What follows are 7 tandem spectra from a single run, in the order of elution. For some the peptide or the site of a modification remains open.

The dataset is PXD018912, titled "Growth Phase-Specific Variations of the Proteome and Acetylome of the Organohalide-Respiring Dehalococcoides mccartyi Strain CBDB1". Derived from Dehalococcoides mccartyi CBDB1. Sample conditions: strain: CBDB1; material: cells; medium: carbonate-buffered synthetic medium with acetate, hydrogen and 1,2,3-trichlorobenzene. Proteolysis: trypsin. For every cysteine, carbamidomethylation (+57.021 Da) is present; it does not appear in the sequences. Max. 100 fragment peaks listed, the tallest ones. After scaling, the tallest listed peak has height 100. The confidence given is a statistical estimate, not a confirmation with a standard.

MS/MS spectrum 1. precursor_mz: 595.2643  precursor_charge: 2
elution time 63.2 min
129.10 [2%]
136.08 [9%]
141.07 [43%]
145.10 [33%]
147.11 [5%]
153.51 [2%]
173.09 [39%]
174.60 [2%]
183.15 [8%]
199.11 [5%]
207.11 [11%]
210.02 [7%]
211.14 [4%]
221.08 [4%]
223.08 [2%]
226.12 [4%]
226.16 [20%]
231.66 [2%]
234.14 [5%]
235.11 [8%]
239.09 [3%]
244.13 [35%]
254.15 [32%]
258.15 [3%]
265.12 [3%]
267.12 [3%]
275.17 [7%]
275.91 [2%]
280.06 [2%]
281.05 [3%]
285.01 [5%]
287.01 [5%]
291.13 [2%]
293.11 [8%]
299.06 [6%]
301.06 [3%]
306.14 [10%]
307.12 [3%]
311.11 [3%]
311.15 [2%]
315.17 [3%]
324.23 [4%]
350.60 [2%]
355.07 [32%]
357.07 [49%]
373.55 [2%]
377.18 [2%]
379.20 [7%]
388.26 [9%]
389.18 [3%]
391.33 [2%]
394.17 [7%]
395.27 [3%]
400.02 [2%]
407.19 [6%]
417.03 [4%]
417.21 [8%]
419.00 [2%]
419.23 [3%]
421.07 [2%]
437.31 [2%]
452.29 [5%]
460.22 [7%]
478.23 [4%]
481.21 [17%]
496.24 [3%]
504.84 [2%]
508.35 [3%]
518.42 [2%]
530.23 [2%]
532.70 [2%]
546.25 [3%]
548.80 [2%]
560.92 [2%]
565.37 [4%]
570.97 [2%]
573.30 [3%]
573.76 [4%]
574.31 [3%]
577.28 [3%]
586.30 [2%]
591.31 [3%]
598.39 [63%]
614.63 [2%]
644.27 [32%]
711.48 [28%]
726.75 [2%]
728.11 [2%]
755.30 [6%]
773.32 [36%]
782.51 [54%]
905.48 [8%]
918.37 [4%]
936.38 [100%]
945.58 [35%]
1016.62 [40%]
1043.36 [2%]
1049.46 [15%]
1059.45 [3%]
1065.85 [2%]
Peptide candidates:
#1 (carb)-PIYEYSCSK - 0.80
Fragment matches:
m/z 147.11: y1
m/z 234.14: y2
m/z 394.17: y3
m/z 481.21: y4
m/z 644.27: y5
m/z 773.32: y6
m/z 936.38: y7
m/z 1049.46: y8
m/z 141.07: b1
m/z 254.15: b2
m/z 417.21: b3
m/z 546.25: b4
m/z 129.10: y1-H2O
m/z 755.30: y6-H2O
m/z 918.37: y7-H2O
m/z 226.16: a2
m/z 136.08: immonium Y

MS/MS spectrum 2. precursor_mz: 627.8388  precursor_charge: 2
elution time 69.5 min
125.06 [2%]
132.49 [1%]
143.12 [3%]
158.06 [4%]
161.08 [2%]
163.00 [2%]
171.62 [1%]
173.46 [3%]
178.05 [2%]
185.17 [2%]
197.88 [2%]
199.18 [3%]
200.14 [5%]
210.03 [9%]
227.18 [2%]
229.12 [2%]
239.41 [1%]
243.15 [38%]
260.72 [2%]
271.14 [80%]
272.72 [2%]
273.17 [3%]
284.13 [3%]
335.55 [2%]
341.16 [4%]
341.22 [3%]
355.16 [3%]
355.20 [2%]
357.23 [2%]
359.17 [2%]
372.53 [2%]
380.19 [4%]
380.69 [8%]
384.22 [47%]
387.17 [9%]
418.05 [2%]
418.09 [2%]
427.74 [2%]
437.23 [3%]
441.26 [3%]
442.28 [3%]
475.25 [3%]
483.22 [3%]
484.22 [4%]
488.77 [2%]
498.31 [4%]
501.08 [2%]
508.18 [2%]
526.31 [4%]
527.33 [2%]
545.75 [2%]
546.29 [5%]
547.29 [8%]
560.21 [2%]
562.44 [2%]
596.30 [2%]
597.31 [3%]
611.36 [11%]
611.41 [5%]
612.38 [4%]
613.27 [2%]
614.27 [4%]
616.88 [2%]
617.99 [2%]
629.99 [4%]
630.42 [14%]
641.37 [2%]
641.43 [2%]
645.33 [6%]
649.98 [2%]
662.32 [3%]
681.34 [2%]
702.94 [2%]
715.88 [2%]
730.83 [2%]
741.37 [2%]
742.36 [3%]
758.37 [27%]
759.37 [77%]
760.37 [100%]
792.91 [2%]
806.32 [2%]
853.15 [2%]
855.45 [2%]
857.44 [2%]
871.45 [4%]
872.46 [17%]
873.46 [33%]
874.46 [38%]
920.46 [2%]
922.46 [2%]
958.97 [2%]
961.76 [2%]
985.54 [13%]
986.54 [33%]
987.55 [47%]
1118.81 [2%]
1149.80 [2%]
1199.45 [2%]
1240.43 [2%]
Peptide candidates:
#1 (carb)-GGIIIPDAAQEK - 0.90
Modified residues: carbamylation on the N-terminus | Formula: C54H91N15O19 | Precursor mass error: +1.2 ppm | Protein's organism: Dehalococcoides mccartyi | Order taken from the database: G1-G2, P6-D7, A9-K12
Fragment matches:
m/z 475.25: y4
m/z 546.29: y5
m/z 758.37: y7
m/z 871.45: y8
m/z 158.06: b2
m/z 271.14: b3
m/z 384.22: b4
m/z 243.15: a3
m/z 284.13: int. PDA
m/z 355.16: int. PDAA
m/z 483.22: int. PDAAQ

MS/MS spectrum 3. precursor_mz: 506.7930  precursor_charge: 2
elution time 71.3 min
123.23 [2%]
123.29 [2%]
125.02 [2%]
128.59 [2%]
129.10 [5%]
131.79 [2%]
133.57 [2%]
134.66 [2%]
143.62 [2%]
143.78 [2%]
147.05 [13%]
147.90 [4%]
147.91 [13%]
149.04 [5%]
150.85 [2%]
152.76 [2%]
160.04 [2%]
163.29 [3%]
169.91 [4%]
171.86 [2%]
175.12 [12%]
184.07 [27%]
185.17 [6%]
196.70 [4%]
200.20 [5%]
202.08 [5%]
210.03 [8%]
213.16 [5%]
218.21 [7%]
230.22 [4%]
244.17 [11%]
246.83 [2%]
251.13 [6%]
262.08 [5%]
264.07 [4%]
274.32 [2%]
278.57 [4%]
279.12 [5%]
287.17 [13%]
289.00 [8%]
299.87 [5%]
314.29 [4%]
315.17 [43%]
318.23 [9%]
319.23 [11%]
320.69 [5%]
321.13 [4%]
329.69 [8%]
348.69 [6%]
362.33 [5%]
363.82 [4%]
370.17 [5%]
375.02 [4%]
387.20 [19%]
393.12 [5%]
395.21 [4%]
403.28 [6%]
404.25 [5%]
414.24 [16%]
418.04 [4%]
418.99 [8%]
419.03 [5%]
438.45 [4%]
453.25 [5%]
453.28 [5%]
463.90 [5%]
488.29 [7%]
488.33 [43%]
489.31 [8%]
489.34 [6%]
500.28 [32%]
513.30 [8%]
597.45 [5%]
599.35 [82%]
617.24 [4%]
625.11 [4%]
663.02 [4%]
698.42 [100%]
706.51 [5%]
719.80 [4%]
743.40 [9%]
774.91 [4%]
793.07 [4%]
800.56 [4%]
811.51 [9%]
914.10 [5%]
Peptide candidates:
#1 (carb)-SAIVVIPDR - 0.90
Modified residues: carbamylation on the N-terminus | Formula: C44H77N13O14 | Precursor mass error: +0.2 ppm | Protein's organism: Dehalococcoides mccartyi | Order taken from the database: S1-A2, P7-D8
Fragment matches:
m/z 175.12: y1
m/z 387.20: y3
m/z 500.28: y4
m/z 599.35: y5
m/z 698.42: y6
m/z 811.51: y7
m/z 202.08: b2
m/z 315.17: b3
m/z 414.24: b4
m/z 513.30: b5
m/z 370.17: y3-NH3
m/z 184.07: b2-H2O
m/z 287.17: a3
m/z 185.17: int. IV-CO
m/z 213.16: int. IV

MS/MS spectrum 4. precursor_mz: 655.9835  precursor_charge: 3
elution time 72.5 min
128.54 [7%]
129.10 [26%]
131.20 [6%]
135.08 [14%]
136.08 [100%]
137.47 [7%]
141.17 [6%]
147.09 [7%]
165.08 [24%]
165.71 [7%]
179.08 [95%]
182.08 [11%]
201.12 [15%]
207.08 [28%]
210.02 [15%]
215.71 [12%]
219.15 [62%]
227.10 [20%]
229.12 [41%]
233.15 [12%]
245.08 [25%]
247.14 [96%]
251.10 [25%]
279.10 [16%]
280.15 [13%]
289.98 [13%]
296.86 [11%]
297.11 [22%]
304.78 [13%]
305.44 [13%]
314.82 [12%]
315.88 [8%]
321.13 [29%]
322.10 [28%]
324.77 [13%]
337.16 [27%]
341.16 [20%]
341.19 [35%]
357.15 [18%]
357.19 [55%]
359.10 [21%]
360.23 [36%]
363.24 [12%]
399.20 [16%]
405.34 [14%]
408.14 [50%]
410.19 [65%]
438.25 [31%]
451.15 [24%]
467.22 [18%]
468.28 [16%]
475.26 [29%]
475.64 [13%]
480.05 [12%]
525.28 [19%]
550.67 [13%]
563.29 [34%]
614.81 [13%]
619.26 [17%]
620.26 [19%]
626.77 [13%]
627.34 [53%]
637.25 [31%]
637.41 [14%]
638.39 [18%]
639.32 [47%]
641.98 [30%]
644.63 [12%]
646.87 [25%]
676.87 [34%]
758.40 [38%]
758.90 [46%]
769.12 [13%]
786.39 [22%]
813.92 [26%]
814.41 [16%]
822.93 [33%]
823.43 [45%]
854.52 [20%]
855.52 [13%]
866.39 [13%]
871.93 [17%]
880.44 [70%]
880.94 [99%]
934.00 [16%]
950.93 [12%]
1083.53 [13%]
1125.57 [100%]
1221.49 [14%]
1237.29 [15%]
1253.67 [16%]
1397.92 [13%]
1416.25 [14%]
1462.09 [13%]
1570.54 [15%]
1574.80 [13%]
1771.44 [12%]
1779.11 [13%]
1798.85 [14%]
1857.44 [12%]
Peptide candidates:
#1 (carb)-YDEYVKPELFNSPGHK - 0.75
Fragment matches:
m/z 341.19: y3
m/z 438.25: y4
m/z 525.28: y5
m/z 639.32: y6
m/z 786.39: y7
m/z 1125.57: y10
m/z 563.29: y10 2+
m/z 1253.67: y11
m/z 627.34: y11 2+
m/z 676.87: y12 2+
m/z 758.40: y13 2+
m/z 822.93: y14 2+
m/z 880.44: y15 2+
m/z 207.08: b1
m/z 322.10: b2
m/z 451.15: b3
m/z 129.10: y1-H2O
m/z 813.92: y14-H2O 2+
m/z 814.41: y14-NH3 2+
m/z 871.93: y15-NH3 2+
m/z 179.08: a1
m/z 408.14: int. DEY
m/z 468.28: int. KPEL
m/z 136.08: immonium Y
m/z 758.90: y13 2+ isotope
m/z 823.43: y14 2+ isotope
m/z 880.94: y15 2+ isotope

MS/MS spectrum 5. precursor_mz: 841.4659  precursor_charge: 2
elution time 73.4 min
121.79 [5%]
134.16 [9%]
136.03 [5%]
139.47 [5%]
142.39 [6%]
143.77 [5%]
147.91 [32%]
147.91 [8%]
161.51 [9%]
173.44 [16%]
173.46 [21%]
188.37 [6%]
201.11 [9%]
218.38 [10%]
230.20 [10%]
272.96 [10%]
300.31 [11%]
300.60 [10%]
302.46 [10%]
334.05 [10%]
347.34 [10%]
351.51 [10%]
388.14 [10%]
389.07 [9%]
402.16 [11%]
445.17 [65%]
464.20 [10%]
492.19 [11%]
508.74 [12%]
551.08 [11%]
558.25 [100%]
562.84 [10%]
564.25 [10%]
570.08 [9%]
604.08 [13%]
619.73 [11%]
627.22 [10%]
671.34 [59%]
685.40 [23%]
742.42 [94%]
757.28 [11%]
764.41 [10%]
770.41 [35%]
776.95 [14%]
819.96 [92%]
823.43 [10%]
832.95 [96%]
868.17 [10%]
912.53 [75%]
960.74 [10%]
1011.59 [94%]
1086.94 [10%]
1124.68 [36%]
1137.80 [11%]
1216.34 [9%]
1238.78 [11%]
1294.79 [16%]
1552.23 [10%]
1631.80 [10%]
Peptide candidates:
#1 (carb)-SQEGLIVAVGPGRLDK - 0.40
Fragment matches:
m/z 685.40: y6
m/z 742.42: y7
m/z 912.53: y9
m/z 1011.59: y10
m/z 1124.68: y11
m/z 562.84: y11 2+
m/z 1294.79: y13
m/z 388.14: b3
m/z 445.17: b4
m/z 558.25: b5
m/z 671.34: b6
m/z 770.41: b7
m/z 823.43: b8-H2O
m/z 832.95: prec-NH3 2+

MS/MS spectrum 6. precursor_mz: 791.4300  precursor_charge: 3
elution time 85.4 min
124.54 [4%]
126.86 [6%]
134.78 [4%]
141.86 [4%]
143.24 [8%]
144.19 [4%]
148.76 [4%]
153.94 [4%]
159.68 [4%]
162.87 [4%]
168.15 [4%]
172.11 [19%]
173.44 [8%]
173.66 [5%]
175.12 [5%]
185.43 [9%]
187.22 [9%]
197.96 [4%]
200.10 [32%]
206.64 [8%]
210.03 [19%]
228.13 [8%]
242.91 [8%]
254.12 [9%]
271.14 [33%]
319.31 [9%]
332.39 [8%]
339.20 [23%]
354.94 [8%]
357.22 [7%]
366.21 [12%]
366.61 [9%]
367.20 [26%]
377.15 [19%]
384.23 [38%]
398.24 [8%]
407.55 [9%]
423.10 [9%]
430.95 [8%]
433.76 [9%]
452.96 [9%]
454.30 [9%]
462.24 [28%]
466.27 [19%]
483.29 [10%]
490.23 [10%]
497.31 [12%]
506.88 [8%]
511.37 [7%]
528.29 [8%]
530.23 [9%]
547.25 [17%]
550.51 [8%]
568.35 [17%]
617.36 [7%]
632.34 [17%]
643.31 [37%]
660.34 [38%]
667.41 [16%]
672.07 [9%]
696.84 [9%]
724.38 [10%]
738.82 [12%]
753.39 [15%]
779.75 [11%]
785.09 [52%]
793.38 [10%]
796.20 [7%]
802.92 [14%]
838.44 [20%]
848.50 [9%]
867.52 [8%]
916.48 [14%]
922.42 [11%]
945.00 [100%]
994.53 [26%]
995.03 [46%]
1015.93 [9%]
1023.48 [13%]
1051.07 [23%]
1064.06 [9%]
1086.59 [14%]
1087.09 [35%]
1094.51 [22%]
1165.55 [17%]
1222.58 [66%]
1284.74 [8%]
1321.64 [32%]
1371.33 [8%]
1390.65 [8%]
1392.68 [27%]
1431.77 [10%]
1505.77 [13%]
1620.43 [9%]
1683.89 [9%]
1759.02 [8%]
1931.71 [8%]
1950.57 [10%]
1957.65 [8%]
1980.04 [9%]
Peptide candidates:
#1 QAALVGGVAVIAVGAATETEMKER via the M+1 peak - 0.99
Modified residues: none | Formula: C101H175N29O34S | Protein's organism: Dehalococcoides mccartyi | Order taken from the database: Q1-A2, G7-V8, T19-E23
Fragment matches:
m/z 175.12: y1
m/z 793.38: y6
m/z 922.42: y7
m/z 1023.48: y8
m/z 1094.51: y9
m/z 1165.55: y10
m/z 1222.58: y11
m/z 1321.64: y12
m/z 1392.68: y13
m/z 696.84: y13 2+
m/z 1505.77: y14
m/z 753.39: y14 2+
m/z 802.92: y15 2+
m/z 838.44: y16 2+
m/z 916.48: y18 2+
m/z 945.00: y19 2+
m/z 994.53: y20 2+
m/z 1051.07: y21 2+
m/z 1086.59: y22 2+
m/z 200.10: b2
m/z 271.14: b3
m/z 384.23: b4
m/z 483.29: b5
m/z 254.12: b3-NH3
m/z 366.21: b4-H2O
m/z 367.20: b4-NH3
m/z 466.27: b5-NH3
m/z 848.50: b10-H2O
m/z 172.11: a2
m/z 785.09: prec-H2O 3+
m/z 228.13: int. GVA
m/z 995.03: y20 2+ isotope
m/z 1087.09: y22 2+ isotope

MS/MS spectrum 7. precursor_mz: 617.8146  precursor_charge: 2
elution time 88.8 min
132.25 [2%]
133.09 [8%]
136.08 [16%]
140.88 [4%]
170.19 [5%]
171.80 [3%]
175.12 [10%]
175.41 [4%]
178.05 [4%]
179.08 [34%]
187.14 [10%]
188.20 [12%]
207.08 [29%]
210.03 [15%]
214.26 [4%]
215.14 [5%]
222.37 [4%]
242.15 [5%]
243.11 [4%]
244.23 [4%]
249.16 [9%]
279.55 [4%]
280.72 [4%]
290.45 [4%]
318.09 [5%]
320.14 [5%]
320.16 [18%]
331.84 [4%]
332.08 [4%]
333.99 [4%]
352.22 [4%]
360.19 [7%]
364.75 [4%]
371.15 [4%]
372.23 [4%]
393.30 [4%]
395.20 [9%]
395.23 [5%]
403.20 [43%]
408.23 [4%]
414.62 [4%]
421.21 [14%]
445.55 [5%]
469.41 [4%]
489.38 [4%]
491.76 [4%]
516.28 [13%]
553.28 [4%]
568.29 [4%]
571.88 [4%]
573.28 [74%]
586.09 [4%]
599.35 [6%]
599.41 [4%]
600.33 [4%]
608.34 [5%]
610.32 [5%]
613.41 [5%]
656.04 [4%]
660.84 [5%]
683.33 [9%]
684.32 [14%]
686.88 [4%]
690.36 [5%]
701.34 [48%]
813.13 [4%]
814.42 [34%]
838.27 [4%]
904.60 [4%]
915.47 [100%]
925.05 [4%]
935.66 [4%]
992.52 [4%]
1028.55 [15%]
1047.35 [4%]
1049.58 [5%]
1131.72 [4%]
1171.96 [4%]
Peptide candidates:
#1 (carb)-YITIQPWDR - 0.90
Modified residues: carbamylation on the N-terminus | Formula: C57H83N15O16 | Precursor mass error: +0.3 ppm | Protein's organism: Dehalococcoides mccartyi | Order taken from the database: P6-D8
Fragment matches:
m/z 175.12: y1
m/z 573.28: y4
m/z 701.34: y5
m/z 814.42: y6
m/z 915.47: y7
m/z 1028.55: y8
m/z 207.08: b1
m/z 320.16: b2
m/z 421.21: b3
m/z 683.33: y5-H2O
m/z 684.32: y5-NH3
m/z 403.20: b3-H2O
m/z 516.28: b4-H2O
m/z 179.08: a1
m/z 187.14: int. IT-CO
m/z 215.14: int. IT
m/z 242.15: int. IQ
m/z 136.08: immonium Y